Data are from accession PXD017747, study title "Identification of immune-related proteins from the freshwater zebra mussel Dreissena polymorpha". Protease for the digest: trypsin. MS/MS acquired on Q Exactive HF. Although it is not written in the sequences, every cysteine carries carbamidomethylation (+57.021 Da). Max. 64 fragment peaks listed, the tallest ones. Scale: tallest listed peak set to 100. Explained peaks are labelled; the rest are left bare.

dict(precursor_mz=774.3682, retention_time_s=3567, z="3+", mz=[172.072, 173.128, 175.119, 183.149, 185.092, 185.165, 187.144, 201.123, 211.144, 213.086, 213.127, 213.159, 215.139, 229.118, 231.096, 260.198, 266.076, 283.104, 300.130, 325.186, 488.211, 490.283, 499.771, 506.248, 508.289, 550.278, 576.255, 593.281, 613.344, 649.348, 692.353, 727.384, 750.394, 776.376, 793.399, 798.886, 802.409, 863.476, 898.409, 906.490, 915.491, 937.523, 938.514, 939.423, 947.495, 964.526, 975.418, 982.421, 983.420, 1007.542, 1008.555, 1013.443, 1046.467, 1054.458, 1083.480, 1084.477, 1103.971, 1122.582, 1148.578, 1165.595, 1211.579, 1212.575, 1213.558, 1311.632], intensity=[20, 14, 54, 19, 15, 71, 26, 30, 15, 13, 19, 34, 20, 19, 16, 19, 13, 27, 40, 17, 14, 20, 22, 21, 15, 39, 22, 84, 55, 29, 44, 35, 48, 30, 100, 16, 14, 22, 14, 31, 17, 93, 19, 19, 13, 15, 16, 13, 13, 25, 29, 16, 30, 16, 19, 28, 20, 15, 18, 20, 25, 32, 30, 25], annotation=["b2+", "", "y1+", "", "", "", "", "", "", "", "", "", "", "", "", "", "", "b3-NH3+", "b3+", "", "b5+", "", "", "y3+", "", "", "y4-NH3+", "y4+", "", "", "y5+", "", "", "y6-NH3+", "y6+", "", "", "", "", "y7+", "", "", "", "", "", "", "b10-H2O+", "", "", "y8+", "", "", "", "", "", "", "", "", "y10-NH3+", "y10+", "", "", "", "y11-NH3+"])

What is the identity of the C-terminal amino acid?
R, arginine.

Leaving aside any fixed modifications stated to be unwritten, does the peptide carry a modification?
Yes, the peptide bears carbamylation on K20.

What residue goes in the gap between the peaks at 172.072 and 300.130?
The residue matching the gap of 128.058 is glutamine (Q), residue mass 128.059.

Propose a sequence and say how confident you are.
NGQTSGFETAYGTTLTVSCK(+43.01)R, probability 90%

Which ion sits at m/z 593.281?
m/z 593.281 is labelled y4+, which refers to the last 4 residues (SCKR), charge 1+.

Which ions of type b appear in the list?
b2, b3 and b5.